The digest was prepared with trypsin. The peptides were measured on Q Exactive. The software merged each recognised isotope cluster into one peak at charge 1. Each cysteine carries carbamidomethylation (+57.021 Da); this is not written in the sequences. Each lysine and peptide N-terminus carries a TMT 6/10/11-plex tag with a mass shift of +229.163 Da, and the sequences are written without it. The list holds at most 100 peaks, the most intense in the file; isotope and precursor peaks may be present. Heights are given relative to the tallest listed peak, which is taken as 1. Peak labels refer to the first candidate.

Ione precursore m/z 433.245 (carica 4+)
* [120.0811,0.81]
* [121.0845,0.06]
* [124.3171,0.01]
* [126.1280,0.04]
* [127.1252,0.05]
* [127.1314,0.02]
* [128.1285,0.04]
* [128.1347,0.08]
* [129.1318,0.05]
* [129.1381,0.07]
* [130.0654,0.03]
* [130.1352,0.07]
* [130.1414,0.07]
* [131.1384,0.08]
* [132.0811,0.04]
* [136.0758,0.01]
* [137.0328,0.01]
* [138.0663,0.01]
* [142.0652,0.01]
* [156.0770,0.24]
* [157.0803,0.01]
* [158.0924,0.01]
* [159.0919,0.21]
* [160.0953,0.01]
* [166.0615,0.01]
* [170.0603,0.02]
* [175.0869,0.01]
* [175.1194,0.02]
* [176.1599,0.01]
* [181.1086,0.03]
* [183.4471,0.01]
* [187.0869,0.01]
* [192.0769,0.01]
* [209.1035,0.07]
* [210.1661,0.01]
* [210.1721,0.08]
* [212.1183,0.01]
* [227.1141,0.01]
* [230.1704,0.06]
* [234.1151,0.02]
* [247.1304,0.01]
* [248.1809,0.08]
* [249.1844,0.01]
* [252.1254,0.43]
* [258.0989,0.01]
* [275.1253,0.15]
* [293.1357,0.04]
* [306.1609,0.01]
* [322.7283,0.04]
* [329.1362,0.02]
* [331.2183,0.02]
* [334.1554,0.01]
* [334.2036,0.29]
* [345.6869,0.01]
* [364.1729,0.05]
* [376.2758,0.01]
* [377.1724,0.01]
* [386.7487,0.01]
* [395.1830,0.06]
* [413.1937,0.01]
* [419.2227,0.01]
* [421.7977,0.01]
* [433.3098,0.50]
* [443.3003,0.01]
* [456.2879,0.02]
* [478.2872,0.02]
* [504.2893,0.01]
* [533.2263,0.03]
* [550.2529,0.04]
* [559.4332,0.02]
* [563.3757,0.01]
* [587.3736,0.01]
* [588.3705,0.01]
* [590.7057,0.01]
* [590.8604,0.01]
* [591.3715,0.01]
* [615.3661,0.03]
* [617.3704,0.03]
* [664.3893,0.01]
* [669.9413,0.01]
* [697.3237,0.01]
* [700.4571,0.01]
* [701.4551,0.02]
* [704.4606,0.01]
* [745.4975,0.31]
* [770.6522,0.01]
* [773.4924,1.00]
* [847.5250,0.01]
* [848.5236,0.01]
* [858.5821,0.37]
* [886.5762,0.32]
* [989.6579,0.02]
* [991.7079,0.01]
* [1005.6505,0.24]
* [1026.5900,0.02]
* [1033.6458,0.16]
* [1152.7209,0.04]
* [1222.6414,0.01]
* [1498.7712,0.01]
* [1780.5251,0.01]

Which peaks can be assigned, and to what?
Imm-F	120.0811
Imm-F 13C	121.0845
tag reporter	126.1280
tag reporter	127.1252
tag reporter	127.1314
tag reporter	128.1285
tag reporter	128.1347
tag reporter	129.1318
tag reporter	129.1381
tag reporter	130.1352
tag reporter	130.1414
tag reporter	131.1384
y1-H2O	138.0663
y1	156.0770
y1 13C	157.0803
Imm-W	159.0919
Imm-W 13C	160.0953
int. AH-CO	181.1086
int. AH	209.1035
intact tag	230.1704
y2-H2O	275.1253
y2	293.1357
int. FW-CO	306.1609
b2^2	322.7283
int. FW	334.1554
y3	364.1729
int. WAH	395.1830
y4	550.2529
a1	559.4332
b6^2	590.8604
y5	697.3237
a3	745.4975
b3	773.4924
a4	858.5821
b4	886.5762
a5	1005.6505
b5	1033.6458

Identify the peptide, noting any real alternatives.
KGELFFWAHH
Estimated confidence: 99%

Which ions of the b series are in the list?
b2, b3, b4, b5 and b6.

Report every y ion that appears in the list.
y1, y2, y3, y4 and y5.

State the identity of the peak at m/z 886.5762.
That peak, m/z 886.5762, is b4: the first 4 residues (KGEL), charge 1+.